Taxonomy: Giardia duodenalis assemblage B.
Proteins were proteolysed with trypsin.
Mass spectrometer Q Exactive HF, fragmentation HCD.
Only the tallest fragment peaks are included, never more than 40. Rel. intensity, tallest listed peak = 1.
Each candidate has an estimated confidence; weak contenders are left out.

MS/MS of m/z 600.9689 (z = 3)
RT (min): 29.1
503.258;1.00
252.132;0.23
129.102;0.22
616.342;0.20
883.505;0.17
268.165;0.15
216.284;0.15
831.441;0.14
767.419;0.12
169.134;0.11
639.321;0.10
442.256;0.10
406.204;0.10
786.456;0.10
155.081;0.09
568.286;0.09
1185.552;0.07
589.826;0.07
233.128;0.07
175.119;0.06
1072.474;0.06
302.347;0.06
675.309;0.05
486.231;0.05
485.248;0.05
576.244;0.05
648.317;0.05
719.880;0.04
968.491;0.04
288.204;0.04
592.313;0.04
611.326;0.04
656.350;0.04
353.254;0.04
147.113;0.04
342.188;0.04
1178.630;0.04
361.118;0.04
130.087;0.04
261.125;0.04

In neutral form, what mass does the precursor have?
1799.885 Da, from (m/z − 1.00728) × 3.

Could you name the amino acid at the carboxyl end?
R = arginine.

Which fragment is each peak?
155.081: PG internal
175.119: y1+
252.132: y5++
268.165: PGL internal
361.118: NDM internal
406.204: y4+
442.256: y9++
485.248: y5-H2O+
486.231: y5-NH3+
503.258: y5+
576.244: b5+
616.342: y6+
675.309: b6+
786.456: y8+
883.505: y9+
1072.474: b10+
1185.552: b11+

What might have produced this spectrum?
- SKNDMVNEPGLLPSSGR, 99%
Probably co-isolated: ARNPEAKPVPYPIHPSNC[+57.0215]IIK, 4+, precursor 601.08. Ions: y1+ 147.113, b3+ 342.188, b5+ 568.286, b6+ 639.321, b7+ 767.419, y7+ 831.441, y10+ 1178.630